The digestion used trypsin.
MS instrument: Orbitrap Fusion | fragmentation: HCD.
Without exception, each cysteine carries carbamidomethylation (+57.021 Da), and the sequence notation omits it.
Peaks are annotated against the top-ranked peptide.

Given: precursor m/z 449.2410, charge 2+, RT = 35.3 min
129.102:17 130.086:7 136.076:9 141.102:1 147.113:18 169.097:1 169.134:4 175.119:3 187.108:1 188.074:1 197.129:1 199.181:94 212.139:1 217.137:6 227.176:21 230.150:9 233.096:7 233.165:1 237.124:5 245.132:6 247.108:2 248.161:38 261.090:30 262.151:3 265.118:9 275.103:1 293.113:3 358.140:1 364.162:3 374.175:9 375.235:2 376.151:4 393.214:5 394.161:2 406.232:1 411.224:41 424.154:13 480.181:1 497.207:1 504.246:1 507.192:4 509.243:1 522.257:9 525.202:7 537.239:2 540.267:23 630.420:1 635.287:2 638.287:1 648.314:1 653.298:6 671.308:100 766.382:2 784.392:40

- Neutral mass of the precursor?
  896.467 Da, the result of (m/z minus 1.00728) times 2.

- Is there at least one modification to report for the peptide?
  No modification to report.

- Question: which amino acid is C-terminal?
  That is lysine (K).

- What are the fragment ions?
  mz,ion
129.10,y1-H2O
130.09,y1-NH3
136.08,imm. Y
147.11,y1
199.18,a2
217.14,internal LM-CO
227.18,b2
230.15,y2-H2O
233.10,internal ME-CO
237.12,internal YT-CO
245.13,internal LM
247.11,internal YT-H2O
248.16,y2
261.09,internal ME
265.12,internal YT
275.10,internal EY-H2O
293.11,internal EY
374.18,internal LME
376.15,internal EYT-H2O
393.21,y3-H2O
394.16,internal EYT
411.22,y3
424.15,internal MEY
522.26,y4-H2O
525.20,internal MEYT
537.24,internal LMEY
540.27,y4
653.30,y5-H2O
671.31,y5
766.38,y6-H2O
784.39,y6

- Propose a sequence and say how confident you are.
    LLMEYTK 99%

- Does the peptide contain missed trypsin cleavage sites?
  None were missed.

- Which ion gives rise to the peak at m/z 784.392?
  The peak at m/z 784.392 is y6: the last 6 residues (LMEYTK), charge 1+.

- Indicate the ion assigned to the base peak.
  The peak at m/z 671.308 is y5: the last 5 residues (MEYTK), charge 1+.

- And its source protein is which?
  branched-chain-amino-acid transaminase (dat, A0AA86DXV7, Sulfurospirillum multivorans), residues 210 to 216.